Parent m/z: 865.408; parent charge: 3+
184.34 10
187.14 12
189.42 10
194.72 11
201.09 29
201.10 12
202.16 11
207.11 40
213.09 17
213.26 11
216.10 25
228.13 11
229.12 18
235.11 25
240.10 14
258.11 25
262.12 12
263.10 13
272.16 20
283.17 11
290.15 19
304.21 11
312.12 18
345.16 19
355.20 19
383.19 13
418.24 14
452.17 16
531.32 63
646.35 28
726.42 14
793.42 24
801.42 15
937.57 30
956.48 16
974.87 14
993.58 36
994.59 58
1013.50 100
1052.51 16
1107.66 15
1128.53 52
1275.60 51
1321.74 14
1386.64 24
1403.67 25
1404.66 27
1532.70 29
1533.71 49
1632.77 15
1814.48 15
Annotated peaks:
| m/z | ion |
|---|---|
| 290.15 | y2 +DR |
| 418.24 | y3 +K |
| 531.32 | y4 +L |
| 646.35 | y5 +D |
| 793.42 | y6 +F |
| 956.48 | y7 +Y |
| 1013.50 | y8 +G |
| 1128.53 | y9 +D |
| 1275.60 | y10 +F |
| 1403.67 | y11 +Q |
| 1532.70 | y12 +E |
| 235.11 | b2 +FS |
| 1386.64 | y11-NH3 |
| 345.16 | b3-H2O |
| 207.11 | a2 |
| 201.09 | internal-EA |
| 216.10 | internal-SQ |
| 229.12 | internal-VE |
| 240.10 | internal-QE-H2O |
| 258.11 | internal-QE |
| 263.10 | internal-FD |
| 272.16 | internal-TGL |
| 1404.66 | y11 iso1 |
| 1533.71 | y12 iso1 |
Peptide: FSQEAETGLVEQFDGYFDLKDR (very high, 99%)
PTMs: none
Explained intensity: 63%
Precursor neutral mass: 2593.202 Da
Order taken from the database: F1-S2, Q3-V10, D21-R22

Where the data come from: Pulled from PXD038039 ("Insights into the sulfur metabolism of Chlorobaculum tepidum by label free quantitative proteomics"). The sample was taken from Chlorobaculum tepidum TLS. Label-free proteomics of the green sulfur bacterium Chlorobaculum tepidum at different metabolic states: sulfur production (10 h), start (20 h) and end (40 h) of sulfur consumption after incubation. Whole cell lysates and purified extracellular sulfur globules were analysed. Conditions of this sample: material: whole cell lysate; time: 40 hours post incubation. Digestion enzyme: trypsin. The spectra were recorded with HCD fragmentation.